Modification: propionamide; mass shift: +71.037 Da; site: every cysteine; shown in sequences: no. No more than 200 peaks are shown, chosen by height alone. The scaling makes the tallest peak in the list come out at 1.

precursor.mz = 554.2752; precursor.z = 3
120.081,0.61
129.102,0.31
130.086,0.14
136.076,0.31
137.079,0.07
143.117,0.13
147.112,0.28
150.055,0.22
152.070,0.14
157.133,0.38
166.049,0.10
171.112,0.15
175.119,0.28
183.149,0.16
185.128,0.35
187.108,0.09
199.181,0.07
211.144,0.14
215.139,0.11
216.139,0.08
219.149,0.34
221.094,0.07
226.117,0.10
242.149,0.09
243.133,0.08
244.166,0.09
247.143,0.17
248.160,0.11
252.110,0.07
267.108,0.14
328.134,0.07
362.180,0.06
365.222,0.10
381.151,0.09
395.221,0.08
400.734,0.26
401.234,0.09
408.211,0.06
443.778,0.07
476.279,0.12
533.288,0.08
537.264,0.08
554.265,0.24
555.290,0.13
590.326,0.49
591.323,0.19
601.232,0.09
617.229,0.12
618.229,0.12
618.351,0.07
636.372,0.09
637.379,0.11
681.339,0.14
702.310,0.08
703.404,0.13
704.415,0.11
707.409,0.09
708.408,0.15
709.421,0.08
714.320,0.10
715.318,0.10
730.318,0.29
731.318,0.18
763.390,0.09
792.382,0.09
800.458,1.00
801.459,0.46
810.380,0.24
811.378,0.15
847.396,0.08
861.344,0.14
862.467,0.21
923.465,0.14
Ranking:
1. HENYGLM[Oxidation]PLNSTLR (prob. 99%)
Modifications: oxidation on M7 | Formula: C71H113N21O23S | Monoisotopic mass: 1659.8039 Da | Error: -0.1 ppm | Measured neutral mass: 1659.804 Da
Fragment annotation:
mz,ion
175.119,y_1
476.279,y_4
590.326,y_5
703.404,y_6
800.458,y_7
400.734,y_7++
267.108,b_2
381.151,b_3
601.232,b_5
714.320,b_6
861.344,b_7
136.076,imm Y
137.079,imm Y isotope
401.234,y_7++ isotope
801.459,y_7 isotope

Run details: The analysed material came from Bos taurus. Peptides were produced with trypsin as the protease. Data acquired on Q Exactive HF.